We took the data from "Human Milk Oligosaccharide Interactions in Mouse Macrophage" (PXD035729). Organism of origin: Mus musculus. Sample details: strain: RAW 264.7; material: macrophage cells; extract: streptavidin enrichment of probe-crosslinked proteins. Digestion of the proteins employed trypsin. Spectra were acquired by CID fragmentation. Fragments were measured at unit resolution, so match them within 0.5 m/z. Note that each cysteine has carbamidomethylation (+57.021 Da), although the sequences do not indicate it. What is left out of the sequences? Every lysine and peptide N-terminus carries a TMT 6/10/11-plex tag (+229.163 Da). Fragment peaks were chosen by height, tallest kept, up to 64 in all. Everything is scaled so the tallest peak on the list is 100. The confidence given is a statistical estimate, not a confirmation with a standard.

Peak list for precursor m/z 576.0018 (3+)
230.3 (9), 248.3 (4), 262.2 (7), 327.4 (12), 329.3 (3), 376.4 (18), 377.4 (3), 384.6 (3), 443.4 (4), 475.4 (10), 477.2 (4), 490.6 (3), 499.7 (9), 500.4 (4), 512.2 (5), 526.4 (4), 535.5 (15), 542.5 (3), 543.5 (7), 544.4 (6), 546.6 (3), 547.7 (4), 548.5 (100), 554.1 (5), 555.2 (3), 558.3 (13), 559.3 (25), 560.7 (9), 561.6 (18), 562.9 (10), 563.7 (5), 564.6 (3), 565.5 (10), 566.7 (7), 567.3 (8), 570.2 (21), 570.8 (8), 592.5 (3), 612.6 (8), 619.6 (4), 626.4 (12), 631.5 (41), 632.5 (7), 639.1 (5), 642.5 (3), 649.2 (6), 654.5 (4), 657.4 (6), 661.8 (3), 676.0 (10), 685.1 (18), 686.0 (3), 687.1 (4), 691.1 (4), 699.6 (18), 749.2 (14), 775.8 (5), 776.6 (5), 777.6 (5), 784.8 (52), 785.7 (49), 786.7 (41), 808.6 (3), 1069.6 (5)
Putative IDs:
- VNTIPGFDGVVK with a sodium ion in place of a proton (+21.982 Da); the site is not settled [probable, 90%]
Protein match: Propionyl-CoA carboxylase alpha chain, mitochondrial (Pcca, Q91ZA3)
Observed mass: 1724.984 Da
Peak identities:
ion	m/z
y1	376.4
y2	475.4
y4	631.5
y8	1069.6
y8++	535.5
y10++	642.5
y11++	699.6
b1	329.3
b2	443.4
b4	657.4
b8++	548.5
b10++	626.4
b11++	676.0
prec-H2O+++	570.2
y1 13C	377.4
y4 13C	632.5